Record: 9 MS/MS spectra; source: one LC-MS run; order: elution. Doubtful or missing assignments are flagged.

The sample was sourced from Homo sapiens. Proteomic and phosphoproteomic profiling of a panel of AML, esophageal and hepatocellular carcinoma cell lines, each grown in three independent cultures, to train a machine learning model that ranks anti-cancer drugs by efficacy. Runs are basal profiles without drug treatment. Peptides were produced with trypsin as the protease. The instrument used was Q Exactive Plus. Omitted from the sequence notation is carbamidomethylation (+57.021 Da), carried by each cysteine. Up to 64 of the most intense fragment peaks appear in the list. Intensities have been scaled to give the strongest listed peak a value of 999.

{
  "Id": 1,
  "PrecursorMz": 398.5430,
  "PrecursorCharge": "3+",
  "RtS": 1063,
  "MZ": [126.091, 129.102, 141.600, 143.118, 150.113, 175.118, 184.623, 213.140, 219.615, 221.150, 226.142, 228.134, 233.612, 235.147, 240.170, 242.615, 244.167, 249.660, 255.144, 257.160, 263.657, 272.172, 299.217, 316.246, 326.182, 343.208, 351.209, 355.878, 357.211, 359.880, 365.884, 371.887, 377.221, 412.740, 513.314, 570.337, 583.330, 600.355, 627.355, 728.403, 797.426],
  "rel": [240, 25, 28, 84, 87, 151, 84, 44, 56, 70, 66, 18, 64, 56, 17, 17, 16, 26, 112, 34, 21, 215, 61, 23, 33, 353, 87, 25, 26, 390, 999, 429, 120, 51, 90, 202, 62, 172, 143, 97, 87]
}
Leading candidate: no confident match

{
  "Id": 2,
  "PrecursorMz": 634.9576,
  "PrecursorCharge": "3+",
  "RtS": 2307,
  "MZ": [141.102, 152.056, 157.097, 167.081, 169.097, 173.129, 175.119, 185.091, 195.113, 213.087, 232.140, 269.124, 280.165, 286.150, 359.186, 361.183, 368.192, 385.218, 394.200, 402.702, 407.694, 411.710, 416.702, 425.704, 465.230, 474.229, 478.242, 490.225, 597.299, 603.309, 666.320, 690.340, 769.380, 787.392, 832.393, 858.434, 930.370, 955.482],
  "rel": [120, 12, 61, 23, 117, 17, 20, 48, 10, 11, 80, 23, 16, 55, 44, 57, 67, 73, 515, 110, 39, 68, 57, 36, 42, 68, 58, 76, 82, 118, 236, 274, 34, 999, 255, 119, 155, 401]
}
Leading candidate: ERVPDS[Phospho]PSPAPSLEEGR
Confidence: very likely, 90%
Also possible: ERVPDSPS[Phospho]PAPSLEEGR, long shot, 5%
Molecular formula: C76H124N23O32P | Calculated monoisotopic mass: 1901.8520 Da | Intensity explained: 85% | Source protein: Dachshund homolog 1 (DACH1, Q9UI36) | Species: Homo sapiens | Residues whose order the peaks leave open: E1-R2, P4-D5, S6-S8
Ions assigned for the leading candidate: 787.392 y7, 394.200 y7(2+), 955.482 y9, 690.340 y6, 666.320 b6-H3PO4, 930.370 b8-H2O, 141.102 internal PA-CO, 858.434 y8, 603.309 y5, 169.097 internal PA, 597.299 b5, 232.140 y2, 490.225 y4, 385.218 b3, 474.229 b9-H3PO4(2+), 368.192 b3-NH3, 157.097 internal PS-CO, 478.242 y9(2+), 361.183 y3, 286.150 b2, 185.091 internal PS, 425.704 b8-H3PO4(2+), 769.380 y7-H2O, 269.124 b2-NH3, 167.081 internal PS-H2O, 175.119 y1, 213.087 internal PD

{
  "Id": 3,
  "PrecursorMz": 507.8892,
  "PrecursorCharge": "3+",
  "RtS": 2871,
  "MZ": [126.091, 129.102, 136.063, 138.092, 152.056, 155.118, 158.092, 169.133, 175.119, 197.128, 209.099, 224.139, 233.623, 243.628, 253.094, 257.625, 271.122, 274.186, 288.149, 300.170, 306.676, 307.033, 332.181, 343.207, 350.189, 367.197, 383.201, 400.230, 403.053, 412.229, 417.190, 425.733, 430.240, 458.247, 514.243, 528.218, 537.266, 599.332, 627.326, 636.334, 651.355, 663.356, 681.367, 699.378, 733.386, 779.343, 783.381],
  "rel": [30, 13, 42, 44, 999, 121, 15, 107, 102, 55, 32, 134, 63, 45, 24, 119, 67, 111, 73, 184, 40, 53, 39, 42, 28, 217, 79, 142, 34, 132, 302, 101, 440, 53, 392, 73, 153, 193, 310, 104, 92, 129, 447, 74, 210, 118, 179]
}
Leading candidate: MREPLS[Phospho]SISS[Phospho]VR
Confidence: toss-up, 50%
Also possible: MREPLSS[Phospho]ISS[Phospho]VR, long shot, 35%; MREPLS[Phospho]SIS[Phospho]SVR, long shot, 5%
Source protein: Sphingosine 1-phosphate receptor 4 (S1PR4, O95977) | Species: Homo sapiens
Ions assigned for the leading candidate: 430.240 y4-H3PO4, 514.243 b4, 627.326 b5, 417.190 b3, 599.332 a5, 783.381 b7-H3PO4, 257.625 b4(2+), 274.186 y2, 175.119 y1, 383.201 internal REP, 528.218 y4, 288.149 b2, 271.122 b2-NH3, 343.207 y3-H3PO4, 136.063 b2-NH3(2+), 209.099 b3(2+), 158.092 y1-NH3

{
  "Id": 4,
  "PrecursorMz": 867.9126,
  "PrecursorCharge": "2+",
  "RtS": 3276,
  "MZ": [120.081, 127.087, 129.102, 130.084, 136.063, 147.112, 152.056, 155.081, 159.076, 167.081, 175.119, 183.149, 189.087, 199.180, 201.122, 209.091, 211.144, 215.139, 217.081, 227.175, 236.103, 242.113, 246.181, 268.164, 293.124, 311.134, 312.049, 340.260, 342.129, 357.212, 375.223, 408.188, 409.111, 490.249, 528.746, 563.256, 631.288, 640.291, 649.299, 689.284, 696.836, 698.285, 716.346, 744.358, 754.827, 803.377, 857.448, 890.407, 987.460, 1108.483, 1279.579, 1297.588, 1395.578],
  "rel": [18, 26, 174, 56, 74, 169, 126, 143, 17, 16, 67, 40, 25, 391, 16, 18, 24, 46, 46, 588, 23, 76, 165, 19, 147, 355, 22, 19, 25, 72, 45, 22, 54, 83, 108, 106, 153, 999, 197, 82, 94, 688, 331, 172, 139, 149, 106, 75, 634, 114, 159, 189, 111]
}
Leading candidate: LLLPGSS[Phospho]PSSPEDEVK
Confidence: very likely, 90%
Also possible: LLLPGS[Phospho]SPSSPEDEVK, long shot, 5%
Molecular formula: C72H120N17O30P | Calculated monoisotopic mass: 1733.8125 Da | Intensity explained: 61% | Source protein: Protein furry homolog (FRY, Q5TBA9) | Species: Homo sapiens | Residues whose order the peaks leave open: P4-S7, P11-E12
Ions assigned for the leading candidate: 698.285 y13(2+), 987.460 y9, 227.175 b2, 199.180 a2, 716.346 y6, 649.299 y13-H3PO4(2+), 1297.588 y13-H3PO4, 129.102 y1-H2O, 147.112 y1, 246.181 y2, 803.377 y7, 155.081 internal PG, 754.827 y14(2+), 528.746 y10-H3PO4(2+), 490.249 y4, 689.284 y13-H2O(2+), 242.113 internal PGS, 890.407 y8, 357.212 y3-H2O, 130.084 y1-NH3, 409.111 internal PGSS[Phospho], 375.223 y3, 183.149 internal LP-CO, 127.087 internal PG-CO, 342.129 internal PED, 211.144 internal LP, 340.260 b3, 268.164 internal LPG

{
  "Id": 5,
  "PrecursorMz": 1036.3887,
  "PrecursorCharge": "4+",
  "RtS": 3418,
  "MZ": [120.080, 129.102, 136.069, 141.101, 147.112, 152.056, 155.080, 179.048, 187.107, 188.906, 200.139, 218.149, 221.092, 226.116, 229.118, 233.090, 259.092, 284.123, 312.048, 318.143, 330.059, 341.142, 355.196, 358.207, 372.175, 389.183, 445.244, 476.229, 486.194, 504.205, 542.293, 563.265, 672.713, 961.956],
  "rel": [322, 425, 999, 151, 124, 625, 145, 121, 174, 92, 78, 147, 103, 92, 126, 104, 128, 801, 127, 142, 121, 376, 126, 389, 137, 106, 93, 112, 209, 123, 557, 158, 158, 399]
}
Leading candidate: no reliable match

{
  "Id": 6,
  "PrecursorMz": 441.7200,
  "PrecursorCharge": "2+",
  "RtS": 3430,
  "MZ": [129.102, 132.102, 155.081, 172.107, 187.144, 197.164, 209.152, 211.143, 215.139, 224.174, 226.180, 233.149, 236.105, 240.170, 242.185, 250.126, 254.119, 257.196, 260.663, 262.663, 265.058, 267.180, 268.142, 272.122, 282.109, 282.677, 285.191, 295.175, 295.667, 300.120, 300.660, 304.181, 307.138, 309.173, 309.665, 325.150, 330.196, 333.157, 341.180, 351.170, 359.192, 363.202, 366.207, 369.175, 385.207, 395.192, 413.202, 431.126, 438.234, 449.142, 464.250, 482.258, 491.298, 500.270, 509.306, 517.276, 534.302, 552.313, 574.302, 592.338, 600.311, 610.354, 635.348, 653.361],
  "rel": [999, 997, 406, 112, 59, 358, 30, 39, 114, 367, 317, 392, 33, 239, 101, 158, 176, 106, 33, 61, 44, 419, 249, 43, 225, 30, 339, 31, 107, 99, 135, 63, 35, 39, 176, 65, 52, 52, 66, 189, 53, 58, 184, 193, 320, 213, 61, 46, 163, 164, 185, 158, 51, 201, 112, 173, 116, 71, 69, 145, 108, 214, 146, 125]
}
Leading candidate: no reliable match

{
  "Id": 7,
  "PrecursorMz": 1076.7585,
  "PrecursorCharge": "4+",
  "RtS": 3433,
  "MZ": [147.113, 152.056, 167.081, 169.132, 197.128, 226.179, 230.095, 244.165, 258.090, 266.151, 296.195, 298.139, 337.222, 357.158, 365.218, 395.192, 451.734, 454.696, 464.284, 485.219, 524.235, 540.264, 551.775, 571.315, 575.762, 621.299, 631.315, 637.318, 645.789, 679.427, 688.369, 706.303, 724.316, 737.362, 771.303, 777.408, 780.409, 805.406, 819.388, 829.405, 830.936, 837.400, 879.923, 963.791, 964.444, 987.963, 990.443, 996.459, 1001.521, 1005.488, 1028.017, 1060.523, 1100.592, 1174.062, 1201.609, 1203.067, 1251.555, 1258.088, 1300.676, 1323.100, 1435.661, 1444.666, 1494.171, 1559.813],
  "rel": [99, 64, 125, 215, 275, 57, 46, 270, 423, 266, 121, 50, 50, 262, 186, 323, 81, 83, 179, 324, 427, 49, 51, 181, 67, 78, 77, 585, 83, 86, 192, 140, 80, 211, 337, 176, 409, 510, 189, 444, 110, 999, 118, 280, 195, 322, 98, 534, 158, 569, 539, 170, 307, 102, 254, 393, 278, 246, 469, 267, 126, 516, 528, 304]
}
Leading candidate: none found

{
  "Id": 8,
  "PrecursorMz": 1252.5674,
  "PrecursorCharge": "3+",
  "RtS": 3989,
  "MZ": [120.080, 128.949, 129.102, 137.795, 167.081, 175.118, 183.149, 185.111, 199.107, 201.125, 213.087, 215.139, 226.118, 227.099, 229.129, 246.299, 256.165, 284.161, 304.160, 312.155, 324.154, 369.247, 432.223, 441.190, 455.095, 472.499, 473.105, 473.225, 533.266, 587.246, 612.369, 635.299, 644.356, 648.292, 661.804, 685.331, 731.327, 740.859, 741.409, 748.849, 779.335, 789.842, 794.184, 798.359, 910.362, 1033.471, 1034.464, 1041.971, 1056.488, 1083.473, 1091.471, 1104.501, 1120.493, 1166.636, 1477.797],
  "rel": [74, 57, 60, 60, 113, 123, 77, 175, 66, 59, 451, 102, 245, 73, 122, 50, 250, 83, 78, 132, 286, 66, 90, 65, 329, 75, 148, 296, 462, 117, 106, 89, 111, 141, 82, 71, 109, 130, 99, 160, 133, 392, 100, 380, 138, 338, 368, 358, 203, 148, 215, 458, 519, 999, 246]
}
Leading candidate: LAALKDEPQTVPDVPSFGES[Phospho]PPLS[Phospho]PIDM[Oxidation]DTQER
Confidence: likely, 70%
Also possible: LAALKDEPQTVPDVPS[Phospho]FGESPPLS[Phospho]PIDM[Oxidation]DTQER, long shot, 15%
Source protein: Transcription factor JunD (JUND, P17535) | Species: Homo sapiens
Ions assigned for the leading candidate: 1166.636 b11, 1120.493 y9, 533.266 y4, 256.165 b3, 1477.797 b14, 1056.488 y9-CH4SO, 748.849 y13-H3PO4(2+), 648.292 y5, 910.362 y7, 312.155 internal VPD, 175.118 y1, 731.327 y6-CH4SO, 612.369 b6, 741.409 b7, 432.223 y3, 284.161 internal VPS, 304.160 y2, 120.080 Imm-F, 685.331 internal PPLS[Phospho]PI, 369.247 b4

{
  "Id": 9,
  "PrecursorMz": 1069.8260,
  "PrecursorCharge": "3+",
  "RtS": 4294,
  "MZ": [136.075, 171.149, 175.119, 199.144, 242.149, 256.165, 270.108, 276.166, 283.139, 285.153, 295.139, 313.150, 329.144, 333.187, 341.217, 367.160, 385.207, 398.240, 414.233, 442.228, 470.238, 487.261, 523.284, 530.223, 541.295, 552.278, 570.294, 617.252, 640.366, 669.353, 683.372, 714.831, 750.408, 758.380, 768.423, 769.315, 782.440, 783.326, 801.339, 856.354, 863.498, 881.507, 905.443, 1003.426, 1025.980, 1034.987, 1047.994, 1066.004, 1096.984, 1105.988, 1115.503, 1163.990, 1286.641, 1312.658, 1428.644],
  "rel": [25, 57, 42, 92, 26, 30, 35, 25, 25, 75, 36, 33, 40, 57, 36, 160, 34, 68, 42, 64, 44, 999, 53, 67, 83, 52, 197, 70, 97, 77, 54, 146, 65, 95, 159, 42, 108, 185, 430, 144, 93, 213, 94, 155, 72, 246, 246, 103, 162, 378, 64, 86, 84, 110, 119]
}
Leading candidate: VVLGDGVQLPPGDYSTT[Phospho]PGGTLFSTT[Phospho]PGGTR
Confidence: long shot, 35%
Also possible: VVLGDGVQLPPGDYS[Phospho]TTPGGTLFSTT[Phospho]PGGTR, long shot, 25%; VVLGDGVQLPPGDYST[Phospho]TPGGTLFSTT[Phospho]PGGTR, long shot, 15%; VVLGDGVQLPPGDY[Phospho]STTPGGTLFSTT[Phospho]PGGTR, long shot, 10%; other, long shot, 15%
Source protein: Eukaryotic translation initiation factor 4E-binding protein 1 (EIF4EBP1, Q13541) | Species: Homo sapiens
Ions assigned for the leading candidate: 487.261 y5, 881.507 b9, 570.294 y6-H3PO4, 367.160 internal PPGD, 768.423 b8, 1003.426 y9, 714.831 y14(2+), 856.354 y8, 1428.644 y14, 640.366 b7, 758.380 y8-H3PO4, 905.443 y9-H3PO4, 863.498 b9-H2O, 199.144 b2, 1163.990 y22(2+), 541.295 b6, 285.153 internal GVQ, 617.252 internal PPGDYS, 398.240 internal GVQL, 530.223 internal PPGDY, 750.408 b8-H2O, 171.149 a2, 333.187 y3, 523.284 b6-H2O, 470.238 y5-NH3, 769.315 y7, 175.119 y1, 329.144 internal GDGV, 341.217 internal VQL, 270.108 internal PGD, 385.207 internal VLGD, 313.150 internal PGGT, 242.149 internal QL, 276.166 y2, 136.075 Imm-Y